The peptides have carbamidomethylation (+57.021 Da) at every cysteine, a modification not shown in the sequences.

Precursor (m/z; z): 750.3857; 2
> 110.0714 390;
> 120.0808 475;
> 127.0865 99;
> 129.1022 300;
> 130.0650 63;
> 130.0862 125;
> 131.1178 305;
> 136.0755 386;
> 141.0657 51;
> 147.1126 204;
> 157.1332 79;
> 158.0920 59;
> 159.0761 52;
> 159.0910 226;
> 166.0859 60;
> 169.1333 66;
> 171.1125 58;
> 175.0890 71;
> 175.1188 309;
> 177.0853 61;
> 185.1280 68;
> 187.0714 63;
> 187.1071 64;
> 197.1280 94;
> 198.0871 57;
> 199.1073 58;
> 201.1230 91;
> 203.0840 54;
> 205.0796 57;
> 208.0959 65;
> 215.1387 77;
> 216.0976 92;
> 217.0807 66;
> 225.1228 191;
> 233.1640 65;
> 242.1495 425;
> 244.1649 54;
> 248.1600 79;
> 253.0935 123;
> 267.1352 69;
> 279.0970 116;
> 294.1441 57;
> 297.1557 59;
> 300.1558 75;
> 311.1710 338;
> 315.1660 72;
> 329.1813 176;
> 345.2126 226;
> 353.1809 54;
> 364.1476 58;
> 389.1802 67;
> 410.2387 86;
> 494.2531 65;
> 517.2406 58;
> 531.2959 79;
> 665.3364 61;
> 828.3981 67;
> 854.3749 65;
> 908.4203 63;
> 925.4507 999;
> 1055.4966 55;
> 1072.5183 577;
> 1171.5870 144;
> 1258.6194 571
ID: LQSVFPYQQYAR (confidence 0.99)
Monoisotopic mass: 1498.7569 Da; Backbone bonds with an ion: 7 of 11; Precursor neutral mass: 1498.757 Da; Order not shown by the fragments: L1-Q2, Q8-A11
Marked peaks: y1 (175.1188); y5 (665.3364); y6 (828.3981); y7 (925.4507); y8 (1072.5183); y9 (1171.5870); y10 (1258.6194); b2 (242.1495); b3 (329.1813); y1-NH3 (158.0920); y7-NH3 (908.4203); y8-NH3 (1055.4966); b2-NH3 (225.1228); b3-H2O (311.1710); b4-H2O (410.2387); int. SV (187.1071); int. QS-H2O (198.0871); int. QS (216.0976); int. QSV-H2O (297.1557); int. QSV (315.1660); int. PYQ (389.1802); int. PYQQ (517.2406); immonium F (120.0808); immonium Y (136.0755)

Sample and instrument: Species in the dataset: Spodoptera frugiperda and Trichoplusia ni. The sample: strain: Sf21; material: cells; extract: tryptic peptides, high pH reversed-phase prefractionated; method: MaxQuant Andromeda peak list, HCD FTMS. The digesting enzyme was trypsin. Fragment peaks have been charge-reduced to 1+ wherever their charge could be determined.